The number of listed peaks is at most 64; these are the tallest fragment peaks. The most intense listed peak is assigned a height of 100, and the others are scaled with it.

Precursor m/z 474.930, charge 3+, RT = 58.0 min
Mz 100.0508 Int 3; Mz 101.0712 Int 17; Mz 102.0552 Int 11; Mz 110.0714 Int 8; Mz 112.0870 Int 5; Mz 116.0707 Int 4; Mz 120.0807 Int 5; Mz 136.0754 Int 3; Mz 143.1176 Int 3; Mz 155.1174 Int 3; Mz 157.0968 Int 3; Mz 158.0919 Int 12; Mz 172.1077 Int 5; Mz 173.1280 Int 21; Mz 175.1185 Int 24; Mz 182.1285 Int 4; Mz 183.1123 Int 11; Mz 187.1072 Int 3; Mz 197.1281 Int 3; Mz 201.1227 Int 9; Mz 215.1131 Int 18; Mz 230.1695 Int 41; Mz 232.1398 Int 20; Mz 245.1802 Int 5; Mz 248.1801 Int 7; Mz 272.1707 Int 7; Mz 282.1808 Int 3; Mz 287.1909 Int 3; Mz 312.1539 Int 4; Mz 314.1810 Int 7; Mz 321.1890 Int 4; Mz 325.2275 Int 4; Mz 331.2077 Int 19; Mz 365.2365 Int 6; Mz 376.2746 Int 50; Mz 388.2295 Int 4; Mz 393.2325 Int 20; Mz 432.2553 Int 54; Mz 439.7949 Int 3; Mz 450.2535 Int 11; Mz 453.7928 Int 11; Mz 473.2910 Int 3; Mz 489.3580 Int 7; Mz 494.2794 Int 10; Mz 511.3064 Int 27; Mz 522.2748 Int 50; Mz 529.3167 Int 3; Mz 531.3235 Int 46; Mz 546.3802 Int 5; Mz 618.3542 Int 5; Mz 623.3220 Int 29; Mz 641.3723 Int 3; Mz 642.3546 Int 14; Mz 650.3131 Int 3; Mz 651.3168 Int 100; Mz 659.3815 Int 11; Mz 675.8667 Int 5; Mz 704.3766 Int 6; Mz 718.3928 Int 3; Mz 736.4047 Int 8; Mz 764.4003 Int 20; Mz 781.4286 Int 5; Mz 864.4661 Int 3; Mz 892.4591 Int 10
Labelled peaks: 175.1185 [y1], 232.1398 [y2], 331.2077 [y3], 432.2553 [y4], 531.3235 [y5], 659.3815 [y6], 393.2325 [b1], 522.2748 [b2], 651.3168 [b3], 764.4003 [b4], 892.4591 [b5], 158.0919 [y1-NH3], 215.1131 [y2-NH3], 314.1810 [y3-NH3], 641.3723 [y6-H2O], 642.3546 [y6-NH3], 321.1890 [y6-H2O 2+], 365.2365 [a1], 494.2794 [a2], 623.3220 [a3], 736.4047 [a4], 864.4661 [a5], 157.0968 [VG internal], 173.1280 [VT-CO internal], 183.1123 [VT-H2O internal], 201.1227 [VT internal], 101.0712 [immonium Q], 102.0552 [immonium E], 112.0870 [immonium R-NH3], 136.0754 [immonium Y], 230.1695 [whole tag]
Putative peptide: [TMT6plex]-YEELQVTVGR [almost certain, 99%]
Modified residues: a TMT 6/10/11-plex tag on the N-terminus | Molecular formula: C60[13C]4H104N15[15N]O20 | Theoretical neutral mass: 1421.7717 Da | Matched intensity: 73% | Bond coverage: 9 of 9 | Protein: Keratin, type II cytoskeletal 2 epidermal (KRT2, P35908) | Residues the ladder does not order: none

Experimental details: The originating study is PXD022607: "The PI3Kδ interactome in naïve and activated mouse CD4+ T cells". Taxonomy: Mus musculus. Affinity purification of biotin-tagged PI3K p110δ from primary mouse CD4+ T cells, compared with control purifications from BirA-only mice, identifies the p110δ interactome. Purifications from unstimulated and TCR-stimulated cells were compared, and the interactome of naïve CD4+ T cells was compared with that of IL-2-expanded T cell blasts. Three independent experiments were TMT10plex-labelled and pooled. Proteins were digested with trypsin. Peptides were fragmented with HCD and the spectra were recorded on Q Exactive Plus.